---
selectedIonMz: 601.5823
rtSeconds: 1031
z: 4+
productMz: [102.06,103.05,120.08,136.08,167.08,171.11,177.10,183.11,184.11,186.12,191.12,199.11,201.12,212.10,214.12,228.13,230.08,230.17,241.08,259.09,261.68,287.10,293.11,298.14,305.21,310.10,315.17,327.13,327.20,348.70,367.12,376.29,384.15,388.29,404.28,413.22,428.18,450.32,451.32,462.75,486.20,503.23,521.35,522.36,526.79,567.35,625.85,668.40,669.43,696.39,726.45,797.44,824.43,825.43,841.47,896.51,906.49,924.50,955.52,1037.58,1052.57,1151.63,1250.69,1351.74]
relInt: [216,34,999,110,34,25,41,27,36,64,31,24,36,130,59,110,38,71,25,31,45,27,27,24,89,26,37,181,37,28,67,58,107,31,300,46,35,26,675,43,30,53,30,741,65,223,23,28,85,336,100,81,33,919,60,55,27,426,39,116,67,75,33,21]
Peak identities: 451.32: y1 +K[+304.2071], 522.36: y2 +A, 261.68: y2²⁺, 669.43: y3 +F, 726.45: y4 +G, 841.47: y5 +D, 955.52: y6 +N, 1052.57: y7 +P, 526.79: y7²⁺, 404.28: b1 +[+304.2071]-V, 567.35: b2 +Y, 696.39: b3 +E, 825.43: b4 +E, 924.50: b5 +V, 1037.58: b6 +L, 1151.63: b7 +N, 1250.69: b8 +V, 1351.74: b9 +T, 906.49: b5-H2O, 376.29: a1, 668.40: a3, 797.44: a4, 896.51: a5, 171.11: TP-CO internal, 183.11: VT-H2O internal, 184.11: PN-CO internal, 186.12: NV-CO internal, 199.11: TP internal, 201.12: VT internal, 212.10: PN internal, 214.12: NV internal, 228.13: LN internal, 230.08: ND internal, 241.08: EE-H2O internal, 259.09: EE internal, 287.10: NDG internal, 293.11: YE internal, 315.17: NVT internal, 327.13: PND internal, 327.20: VLN internal, 384.15: PNDG internal, 428.18: TPND internal, 102.06: Imm-E, 120.08: Imm-F, 136.08: Imm-Y, 305.21: tag ion
Call: [+304.2071]-VYEEVLNVTPNDGFAK[+304.2071] (99%)
Modifications: a TMTpro tag on the N-terminus and a TMTpro tag on K16 | Formula: C97[13C]14H173N21[15N]4O33 | Bonds covered: 15 of 15 | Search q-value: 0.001 | Protein's organism: Mus musculus

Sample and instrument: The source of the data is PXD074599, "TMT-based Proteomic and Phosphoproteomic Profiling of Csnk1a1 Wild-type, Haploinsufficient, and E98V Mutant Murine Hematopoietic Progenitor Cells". Sample species: Mus musculus. enzyme=trypsin. The instrument in this experiment was Orbitrap Exploris 480; ions were fragmented by HCD.